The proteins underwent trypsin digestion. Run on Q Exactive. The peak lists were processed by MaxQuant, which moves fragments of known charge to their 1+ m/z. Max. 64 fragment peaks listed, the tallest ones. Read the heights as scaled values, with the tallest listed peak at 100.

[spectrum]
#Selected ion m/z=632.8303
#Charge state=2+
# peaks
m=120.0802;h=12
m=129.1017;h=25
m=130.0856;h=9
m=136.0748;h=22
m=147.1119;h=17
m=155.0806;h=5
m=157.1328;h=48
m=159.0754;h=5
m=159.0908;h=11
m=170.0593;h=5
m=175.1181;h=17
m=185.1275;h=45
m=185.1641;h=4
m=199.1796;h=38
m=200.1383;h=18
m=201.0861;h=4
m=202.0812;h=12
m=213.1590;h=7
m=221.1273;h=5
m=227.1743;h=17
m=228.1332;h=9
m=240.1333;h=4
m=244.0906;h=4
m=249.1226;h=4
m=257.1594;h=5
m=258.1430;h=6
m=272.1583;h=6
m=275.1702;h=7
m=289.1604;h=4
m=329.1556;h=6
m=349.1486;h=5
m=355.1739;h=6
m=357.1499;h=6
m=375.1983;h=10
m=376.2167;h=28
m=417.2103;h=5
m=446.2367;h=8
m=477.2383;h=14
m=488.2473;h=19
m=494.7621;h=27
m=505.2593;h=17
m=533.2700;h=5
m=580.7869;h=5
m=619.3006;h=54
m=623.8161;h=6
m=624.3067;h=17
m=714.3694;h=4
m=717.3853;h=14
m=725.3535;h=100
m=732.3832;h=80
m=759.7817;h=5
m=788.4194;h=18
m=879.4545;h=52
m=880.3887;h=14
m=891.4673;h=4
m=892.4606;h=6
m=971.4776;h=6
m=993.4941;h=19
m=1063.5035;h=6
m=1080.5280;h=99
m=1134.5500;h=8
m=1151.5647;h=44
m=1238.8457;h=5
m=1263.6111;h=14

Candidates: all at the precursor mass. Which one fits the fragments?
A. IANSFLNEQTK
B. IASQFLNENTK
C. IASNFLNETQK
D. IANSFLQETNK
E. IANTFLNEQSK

The answer is IASNFLNETQK, option C.

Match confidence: confident
Interpreted peaks:
imm(F)	120.0802
y1-H2O	129.1017
y1-NH3	130.0856
y1	147.1119
a2	157.1328
int(AS)	159.0754
b2	185.1275
int(LN-CO)	200.1383
int(SN)	202.0812
int(LN)	228.1332
int(NE)	244.0906
y2-H2O	257.1594
y2-NH3	258.1430
b3	272.1583
y2	275.1702
int(SNF)	349.1486
int(NFL)	375.1983
y3	376.2167
y8-H2O²⁺	488.2473
y4	505.2593
b5	533.2700
y5	619.3006
prec-H2O²⁺	623.8161
y6-H2O	714.3694
y6	732.3832
y7	879.4545
y8	993.4941
y9-NH3	1063.5035
y9	1080.5280
y10	1151.5647